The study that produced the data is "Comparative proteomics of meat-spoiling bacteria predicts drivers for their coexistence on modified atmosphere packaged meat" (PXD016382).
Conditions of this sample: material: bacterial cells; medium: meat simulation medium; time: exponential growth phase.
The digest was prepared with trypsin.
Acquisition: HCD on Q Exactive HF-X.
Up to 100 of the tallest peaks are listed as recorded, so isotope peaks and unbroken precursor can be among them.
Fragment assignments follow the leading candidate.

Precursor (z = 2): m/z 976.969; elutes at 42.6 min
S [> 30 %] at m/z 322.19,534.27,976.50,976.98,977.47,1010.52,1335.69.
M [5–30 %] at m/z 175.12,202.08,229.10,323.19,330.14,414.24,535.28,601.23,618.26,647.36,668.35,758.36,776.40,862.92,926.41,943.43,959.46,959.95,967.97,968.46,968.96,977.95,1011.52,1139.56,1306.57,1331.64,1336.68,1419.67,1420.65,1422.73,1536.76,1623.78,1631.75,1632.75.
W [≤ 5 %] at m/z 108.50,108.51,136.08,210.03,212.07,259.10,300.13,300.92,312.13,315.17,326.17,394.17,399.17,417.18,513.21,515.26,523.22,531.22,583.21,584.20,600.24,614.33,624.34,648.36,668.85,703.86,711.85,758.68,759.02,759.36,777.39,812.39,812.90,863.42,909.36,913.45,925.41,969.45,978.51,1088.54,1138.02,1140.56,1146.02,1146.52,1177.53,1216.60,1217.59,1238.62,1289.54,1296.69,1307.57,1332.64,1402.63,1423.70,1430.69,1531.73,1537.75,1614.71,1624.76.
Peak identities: 175.12 -> y1 | 322.19 -> y2 | 534.27 -> y4 | 647.36 -> y5 | 776.40 -> y6 | 913.45 -> y7 | 1010.52 -> y8 | 1139.56 -> y9 | 1238.62 -> y10 | 1335.69 -> y11 | 668.35 -> y11²⁺ | 1422.73 -> y12 | 711.85 -> y12²⁺ | 1536.76 -> y13 | 1623.78 -> y14 | 812.39 -> y14²⁺ | 862.92 -> y15²⁺ | 229.10 -> b2 | 330.14 -> b3 | 417.18 -> b4 | 531.22 -> b5 | 618.26 -> b6 | 943.43 -> b9 | 1177.53 -> b11 | 1306.57 -> b12 | 1419.67 -> b13 | 1631.75 -> b15 | 212.07 -> b2-NH3 | 312.13 -> b3-H2O | 399.17 -> b4-H2O | 513.21 -> b5-H2O | 600.24 -> b6-H2O | 601.23 -> b6-NH3 | 925.41 -> b9-H2O | 926.41 -> b9-NH3 | 1289.54 -> b12-NH3 | 1402.63 -> b13-NH3 | 1614.71 -> b15-NH3 | 967.97 -> parent-H2O²⁺ | 968.46 -> parent-NH3²⁺ | 202.08 -> internal SN | 326.17 -> internal PVE | 323.19 -> y2 iso1 | 535.28 -> y4 iso1 | 648.36 -> y5 iso1 | 668.85 -> y11²⁺ iso1 | 812.90 -> y14²⁺ iso1 | 968.96 -> parent-NH3²⁺ iso1 | 969.45 -> parent-NH3²⁺ iso2 | 1011.52 -> y8 iso1 | 1140.56 -> y9 iso1 | 1336.68 -> y11 iso1 | 1537.75 -> y13 iso1 | 1632.75 -> b15 iso1
Suggested sequence: NNTSNSPVEPHELPDFR
How sure: confident
PTMs: none
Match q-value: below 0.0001
Protein match: Histidine phosphatase family protein (C122C_0215, A0A9Q3XSQ4)
Protein positions: 70-86
Organism: Leuconostoc gasicomitatum
Order not fixed by the main ion series: P14-D15